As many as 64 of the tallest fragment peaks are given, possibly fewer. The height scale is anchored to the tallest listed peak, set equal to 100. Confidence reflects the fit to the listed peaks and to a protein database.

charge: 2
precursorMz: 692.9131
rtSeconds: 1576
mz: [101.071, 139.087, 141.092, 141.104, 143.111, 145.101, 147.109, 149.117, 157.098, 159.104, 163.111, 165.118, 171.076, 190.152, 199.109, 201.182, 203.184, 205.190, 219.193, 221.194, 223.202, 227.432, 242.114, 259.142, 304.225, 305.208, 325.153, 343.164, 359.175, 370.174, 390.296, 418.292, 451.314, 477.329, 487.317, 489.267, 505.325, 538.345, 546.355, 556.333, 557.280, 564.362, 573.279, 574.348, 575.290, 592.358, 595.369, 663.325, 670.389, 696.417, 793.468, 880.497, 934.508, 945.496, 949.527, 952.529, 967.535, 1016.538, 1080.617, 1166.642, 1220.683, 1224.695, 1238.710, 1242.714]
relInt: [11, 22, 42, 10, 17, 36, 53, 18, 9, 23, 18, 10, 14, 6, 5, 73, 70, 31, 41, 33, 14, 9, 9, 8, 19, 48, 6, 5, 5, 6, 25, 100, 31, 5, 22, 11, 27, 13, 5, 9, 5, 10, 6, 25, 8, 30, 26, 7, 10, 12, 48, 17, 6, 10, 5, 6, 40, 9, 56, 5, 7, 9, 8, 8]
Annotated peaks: 451.314: y1 +K(itraq8) | 538.345: y2 +S | 595.369: y3 +G | 696.417: y4 +T | 793.468: y5 +P | 880.497: y6 +S | 967.535: y7 +S | 418.292: b1 +(itraq8)-I | 505.325: b2 +S | 592.358: b3 +S | 934.508: b7 | 949.527: y7-H2O | 487.317: b2-H2O | 574.348: b3-H2O | 390.296: a1 | 477.329: a2 | 564.362: a3 | 305.208: whole tag
Rank 1: (itraq8)-ISSPTGSK(itraq8) (99%)
Modifications: an iTRAQ 8-plex tag on the N-terminus and an iTRAQ 8-plex tag on K8
Chemical formula: C46[13C]14H105N15[15N]2O19
Calculated monoisotopic mass: 1383.8183 Da
Mass error: -4.8 ppm
Share of listed intensity explained: 38%
Backbone bonds with an ion: 7 of 7
Source protein: Prohibitin (PHB2, A0A452EYS8)
Location: 90-97
Order not fixed by the main ion series: none

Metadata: Source species: Capra hircus. Conditions of this sample: strain: Anhui white goat; material: ovary; itraq mix: prepubertal and pubertal ovaries. Digested with trypsin. MS instrument: Q Exactive HF.